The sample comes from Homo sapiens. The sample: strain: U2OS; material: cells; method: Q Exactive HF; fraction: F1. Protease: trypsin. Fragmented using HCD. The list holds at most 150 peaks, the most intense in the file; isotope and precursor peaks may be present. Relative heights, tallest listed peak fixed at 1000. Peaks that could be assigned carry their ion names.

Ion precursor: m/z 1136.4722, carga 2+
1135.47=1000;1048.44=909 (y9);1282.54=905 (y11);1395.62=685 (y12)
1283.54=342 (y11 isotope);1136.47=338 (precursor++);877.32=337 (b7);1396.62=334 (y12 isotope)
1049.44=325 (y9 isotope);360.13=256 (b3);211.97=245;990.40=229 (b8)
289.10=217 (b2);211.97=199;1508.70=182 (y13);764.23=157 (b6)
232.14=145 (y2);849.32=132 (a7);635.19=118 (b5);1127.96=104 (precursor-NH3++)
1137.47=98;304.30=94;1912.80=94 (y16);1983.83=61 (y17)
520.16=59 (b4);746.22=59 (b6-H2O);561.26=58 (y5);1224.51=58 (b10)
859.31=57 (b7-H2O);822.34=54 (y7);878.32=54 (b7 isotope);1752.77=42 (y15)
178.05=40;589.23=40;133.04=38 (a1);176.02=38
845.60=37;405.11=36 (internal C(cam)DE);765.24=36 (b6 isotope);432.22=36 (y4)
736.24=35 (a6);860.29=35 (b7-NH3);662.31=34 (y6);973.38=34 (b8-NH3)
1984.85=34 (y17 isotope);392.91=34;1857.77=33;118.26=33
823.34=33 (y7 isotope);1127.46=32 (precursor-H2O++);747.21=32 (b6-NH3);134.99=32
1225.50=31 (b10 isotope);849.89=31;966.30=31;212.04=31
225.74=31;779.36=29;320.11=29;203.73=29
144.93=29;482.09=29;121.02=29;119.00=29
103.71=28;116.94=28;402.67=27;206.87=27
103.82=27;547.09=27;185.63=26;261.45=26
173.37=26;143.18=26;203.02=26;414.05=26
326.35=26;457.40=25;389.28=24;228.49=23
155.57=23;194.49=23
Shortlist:
1) C(cam)QAC(cam)DEIIFSPEC(cam)TEAEGR, probability 99%
Chemical formula: C91H142N26O36S3; Monoisotopic mass: 2270.9242 Da; Error: +2.5 ppm; Explained intensity: 71%; Protein match: Prickle planar cell polarity protein 3 (PRICKLE3, O43900); Order taken from the database: C1-Q2, F9-S10, P11-E12, A16-E17, G18-R19